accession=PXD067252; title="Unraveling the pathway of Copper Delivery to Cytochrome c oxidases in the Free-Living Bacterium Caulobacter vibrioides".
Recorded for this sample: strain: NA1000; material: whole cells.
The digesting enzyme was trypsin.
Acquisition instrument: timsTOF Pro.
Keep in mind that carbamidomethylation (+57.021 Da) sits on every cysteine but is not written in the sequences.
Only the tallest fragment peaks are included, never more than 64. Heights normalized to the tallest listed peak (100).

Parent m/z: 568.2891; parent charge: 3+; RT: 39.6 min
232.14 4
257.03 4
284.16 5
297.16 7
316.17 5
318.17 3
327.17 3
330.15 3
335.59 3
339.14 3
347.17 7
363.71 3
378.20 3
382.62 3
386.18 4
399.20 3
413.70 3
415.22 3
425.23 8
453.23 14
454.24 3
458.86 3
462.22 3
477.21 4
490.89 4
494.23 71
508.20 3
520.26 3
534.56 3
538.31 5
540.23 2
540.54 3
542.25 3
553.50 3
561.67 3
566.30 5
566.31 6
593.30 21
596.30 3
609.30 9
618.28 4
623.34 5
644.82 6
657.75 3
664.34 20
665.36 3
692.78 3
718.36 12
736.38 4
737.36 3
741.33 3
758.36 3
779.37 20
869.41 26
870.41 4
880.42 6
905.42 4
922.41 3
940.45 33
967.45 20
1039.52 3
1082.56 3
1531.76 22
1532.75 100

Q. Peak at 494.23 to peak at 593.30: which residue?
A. The match is valine (V): gap 99.07, residue mass 99.07.

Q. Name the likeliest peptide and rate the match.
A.
1) GLPFAHLSTDAVFDGR (almost certain)

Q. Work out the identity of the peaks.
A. y2+ (232.14), y3+ (347.17), y4+ (494.23), y5+ (593.30), y5++ (297.16), y6+ (664.34), y7+ (779.37), y8+ (880.42), y9+ (967.45), y11++ (609.30), y12++ (644.82), y13++ (718.36), y14+ (1532.75), b10+ (1039.52), b10++ (520.26), y4-NH3+ (477.21), y14-NH3++ (758.36), internal PFA (316.17), internal PFAH (453.23), internal PFAHL (566.31)

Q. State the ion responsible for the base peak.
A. Ion y14+ is the peak at m/z 1532.75: the last 14 residues (PFAHLSTDAVFDGR), charge 1+.

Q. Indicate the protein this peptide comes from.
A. dTDP-4-dehydrorhamnose reductase (CCNA_03730, A0A0H3CFS1), residues 92 to 107.

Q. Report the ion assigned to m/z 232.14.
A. m/z 232.14 is y2+: the last 2 residues (GR), charge 1+.